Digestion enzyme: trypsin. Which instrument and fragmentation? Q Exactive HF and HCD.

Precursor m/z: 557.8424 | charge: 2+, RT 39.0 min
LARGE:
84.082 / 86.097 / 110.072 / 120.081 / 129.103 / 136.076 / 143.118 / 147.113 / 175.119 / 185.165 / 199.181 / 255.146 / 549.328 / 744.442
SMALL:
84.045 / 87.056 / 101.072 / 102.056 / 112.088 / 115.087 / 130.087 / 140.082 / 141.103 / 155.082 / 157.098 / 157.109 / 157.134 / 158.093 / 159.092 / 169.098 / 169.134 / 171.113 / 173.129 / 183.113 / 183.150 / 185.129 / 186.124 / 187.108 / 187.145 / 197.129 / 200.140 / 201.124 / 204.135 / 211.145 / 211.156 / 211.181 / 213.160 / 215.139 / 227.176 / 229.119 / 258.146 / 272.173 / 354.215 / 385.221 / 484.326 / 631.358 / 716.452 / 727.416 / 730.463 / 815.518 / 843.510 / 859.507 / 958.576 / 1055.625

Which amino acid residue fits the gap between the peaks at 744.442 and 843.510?
The residue mass of valine (V) is 99.068, which matches the gap of 99.068.

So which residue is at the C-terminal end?
R, that is, arginine.

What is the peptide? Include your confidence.
RVEFVIVPR - 0.99

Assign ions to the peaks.
immonium E-H2O	84.045
immonium L/I	86.097
immonium E	102.056
immonium R-NH3	112.088
immonium F	120.081
y1-H2O	157.109
y1-NH3	158.093
VP-CO internal	169.134
y1	175.119
VI-CO internal	185.165
VP internal	197.129
VE-CO internal	201.124
VI internal	213.160
VE internal	229.119
y2-NH3	255.146
y2	272.173
y3-NH3	354.215
b3	385.221
y4	484.326
p-NH3++	549.328
b5	631.358
a6	716.452
b6-NH3	727.416
y6	730.463
b6	744.442
a7	815.518
b7	843.510
y7	859.507
y8	958.576

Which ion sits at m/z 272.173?
m/z 272.173 is labelled y2, which refers to the last 2 residues (PR), charge 1+.

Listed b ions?
b3, b5, b6 and b7.